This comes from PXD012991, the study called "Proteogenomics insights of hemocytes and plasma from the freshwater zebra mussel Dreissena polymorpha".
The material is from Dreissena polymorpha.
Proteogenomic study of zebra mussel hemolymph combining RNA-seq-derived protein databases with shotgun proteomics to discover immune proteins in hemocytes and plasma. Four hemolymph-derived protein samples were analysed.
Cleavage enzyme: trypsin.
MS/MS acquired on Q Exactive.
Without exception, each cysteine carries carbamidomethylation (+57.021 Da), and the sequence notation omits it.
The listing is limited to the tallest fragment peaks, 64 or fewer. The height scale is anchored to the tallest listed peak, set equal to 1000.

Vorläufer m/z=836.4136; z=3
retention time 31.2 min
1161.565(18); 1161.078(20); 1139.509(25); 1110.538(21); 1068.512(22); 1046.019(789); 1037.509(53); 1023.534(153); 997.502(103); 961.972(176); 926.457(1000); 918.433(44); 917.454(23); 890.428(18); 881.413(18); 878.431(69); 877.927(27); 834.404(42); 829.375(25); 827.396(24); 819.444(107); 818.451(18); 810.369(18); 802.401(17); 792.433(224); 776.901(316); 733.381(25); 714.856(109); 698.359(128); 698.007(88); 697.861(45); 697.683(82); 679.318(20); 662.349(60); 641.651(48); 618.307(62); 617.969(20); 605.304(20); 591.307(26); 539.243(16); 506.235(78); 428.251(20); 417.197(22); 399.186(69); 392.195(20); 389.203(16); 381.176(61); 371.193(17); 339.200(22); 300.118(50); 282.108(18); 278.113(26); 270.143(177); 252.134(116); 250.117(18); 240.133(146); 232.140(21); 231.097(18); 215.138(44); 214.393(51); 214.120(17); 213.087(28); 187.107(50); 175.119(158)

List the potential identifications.
VSTEPAAPSDSAASGRPPAGGGVANAGR (99%)

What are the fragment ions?
mz,ion
175.119,y1
232.140,y2
1023.534,y12
662.349,y15(2+)
697.861,y16(2+)
733.381,y17(2+)
776.901,y18(2+)
834.404,y19(2+)
877.927,y20(2+)
926.457,y21(2+)
961.972,y22(2+)
997.502,y23(2+)
1110.538,y25(2+)
1161.078,y26(2+)
187.107,b2
417.197,b4
1046.019,b24(2+)
917.454,y21-H2O(2+)
270.143,b3-H2O
399.186,b4-H2O
389.203,a4
213.087,TE-H2O internal
214.120,GGV internal
231.097,TE internal
240.133,PAA internal
282.108,PSD-H2O internal
300.118,PSD internal
539.243,PAAPSD internal

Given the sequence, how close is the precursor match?
m/z (calc) = 836.4126; error = +1.2 ppm.

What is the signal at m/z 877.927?
The ion observed at m/z 877.927 is y20(2+). It represents the last 20 residues (SDSAASGRPPAGGGVANAGR), charge 2+.

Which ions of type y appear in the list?
y1, y2, y12, y15, y16, y17, y18, y19, y20, y21, y22, y23, y25 and y26.